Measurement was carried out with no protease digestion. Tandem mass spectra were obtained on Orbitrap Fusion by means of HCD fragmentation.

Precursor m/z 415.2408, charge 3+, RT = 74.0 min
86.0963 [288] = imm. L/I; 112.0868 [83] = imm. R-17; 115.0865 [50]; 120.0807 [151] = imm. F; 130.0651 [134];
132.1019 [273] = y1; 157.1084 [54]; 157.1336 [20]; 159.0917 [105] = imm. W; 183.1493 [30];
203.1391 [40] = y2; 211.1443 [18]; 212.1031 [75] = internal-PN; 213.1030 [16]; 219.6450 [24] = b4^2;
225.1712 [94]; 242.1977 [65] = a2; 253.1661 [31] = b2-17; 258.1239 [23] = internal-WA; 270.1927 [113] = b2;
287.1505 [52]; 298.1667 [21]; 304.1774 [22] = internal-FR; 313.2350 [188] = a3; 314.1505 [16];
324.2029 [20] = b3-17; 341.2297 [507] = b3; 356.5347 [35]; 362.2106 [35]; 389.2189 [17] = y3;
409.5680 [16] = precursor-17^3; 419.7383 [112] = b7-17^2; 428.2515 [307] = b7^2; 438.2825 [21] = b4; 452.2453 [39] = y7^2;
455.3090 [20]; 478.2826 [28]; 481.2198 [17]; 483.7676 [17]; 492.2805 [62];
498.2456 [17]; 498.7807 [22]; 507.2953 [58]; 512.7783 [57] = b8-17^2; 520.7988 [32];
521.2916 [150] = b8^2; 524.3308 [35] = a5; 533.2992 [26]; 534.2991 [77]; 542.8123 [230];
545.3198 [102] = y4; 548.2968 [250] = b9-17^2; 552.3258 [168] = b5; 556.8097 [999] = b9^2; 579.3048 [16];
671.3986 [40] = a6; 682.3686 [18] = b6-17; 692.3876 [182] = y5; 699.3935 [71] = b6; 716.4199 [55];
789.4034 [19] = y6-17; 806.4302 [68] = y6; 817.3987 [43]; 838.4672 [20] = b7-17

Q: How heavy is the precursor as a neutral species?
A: A neutral mass of 1242.701 Da follows from (m/z − 1.00728) × 3.

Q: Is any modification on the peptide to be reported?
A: Modifications to report: none.

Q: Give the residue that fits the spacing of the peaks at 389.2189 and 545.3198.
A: Gap 156.1009: arginine (R), residue mass 156.1011.

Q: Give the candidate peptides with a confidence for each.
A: RLAPNFRWAI
Confidence in the match: 99%

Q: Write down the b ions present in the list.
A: b2, b3, b4, b5, b6, b7, b8 and b9.